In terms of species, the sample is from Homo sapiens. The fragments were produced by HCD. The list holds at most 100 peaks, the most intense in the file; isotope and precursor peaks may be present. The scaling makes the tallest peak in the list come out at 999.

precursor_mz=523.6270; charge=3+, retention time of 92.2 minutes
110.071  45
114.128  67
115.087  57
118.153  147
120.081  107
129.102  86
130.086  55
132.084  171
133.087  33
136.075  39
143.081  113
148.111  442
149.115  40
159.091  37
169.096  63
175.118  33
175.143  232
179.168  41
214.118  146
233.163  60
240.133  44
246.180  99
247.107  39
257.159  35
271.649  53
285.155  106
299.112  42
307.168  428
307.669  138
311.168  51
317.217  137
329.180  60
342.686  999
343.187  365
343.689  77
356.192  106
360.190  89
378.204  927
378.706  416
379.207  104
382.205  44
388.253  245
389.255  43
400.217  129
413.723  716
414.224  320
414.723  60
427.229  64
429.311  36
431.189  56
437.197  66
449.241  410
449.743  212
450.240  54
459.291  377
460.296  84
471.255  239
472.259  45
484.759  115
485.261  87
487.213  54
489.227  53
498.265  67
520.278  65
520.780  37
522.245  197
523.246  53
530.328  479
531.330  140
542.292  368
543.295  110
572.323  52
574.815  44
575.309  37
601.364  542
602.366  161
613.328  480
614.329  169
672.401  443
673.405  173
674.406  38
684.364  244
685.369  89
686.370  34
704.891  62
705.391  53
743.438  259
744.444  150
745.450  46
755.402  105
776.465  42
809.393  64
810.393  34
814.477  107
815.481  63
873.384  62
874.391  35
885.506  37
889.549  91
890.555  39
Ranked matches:
1. APGTKGTAAAAAAAAAAKV (99%)
Modified residues: none
Molecular formula: C67H117N21O22
Calculated mass: 1567.8682 Da
Mass error: -5.8 ppm
Share of listed intensity explained: 74%
From protein: Large ribosomal subunit protein eL14 (RPL14, P50914)
Residues whose order the peaks leave open: A1-P2, G3-T7, K18-V19
Explained peaks:
m/z 246.180: y2
m/z 317.217: y3
m/z 388.253: y4
m/z 459.291: y5
m/z 530.328: y6
m/z 601.364: y7
m/z 672.401: y8
m/z 743.438: y9
m/z 814.477: y10
m/z 885.506: y11
m/z 169.096: b2
m/z 613.328: b7
m/z 307.168: b7++
m/z 684.364: b8
m/z 342.686: b8++
m/z 755.402: b9
m/z 378.204: b9++
m/z 413.723: b10++
m/z 449.241: b11++
m/z 484.759: b12++
m/z 520.278: b13++
m/z 115.087: internal-AA-CO
m/z 143.081: internal-AA
m/z 214.118: internal-AAA
m/z 285.155: internal-AAAA
m/z 542.292: internal-PGTKGT
m/z 307.669: b7++ iso1
m/z 343.187: b8++ iso1
m/z 343.689: b8++ iso2
m/z 378.706: b9++ iso1
m/z 379.207: b9++ iso2
m/z 389.255: y4 iso1
m/z 414.224: b10++ iso1
m/z 414.723: b10++ iso2
m/z 449.743: b11++ iso1
m/z 450.240: b11++ iso2
m/z 460.296: y5 iso1
m/z 485.261: b12++ iso1
m/z 520.780: b13++ iso1
m/z 531.330: y6 iso1
m/z 543.295: internal-PGTKGT iso1
m/z 602.366: y7 iso1
m/z 614.329: b7 iso1
m/z 673.405: y8 iso1
m/z 674.406: y8 iso2
m/z 685.369: b8 iso1
m/z 686.370: b8 iso2
m/z 744.444: y9 iso1
m/z 745.450: y9 iso2
m/z 815.481: y10 iso1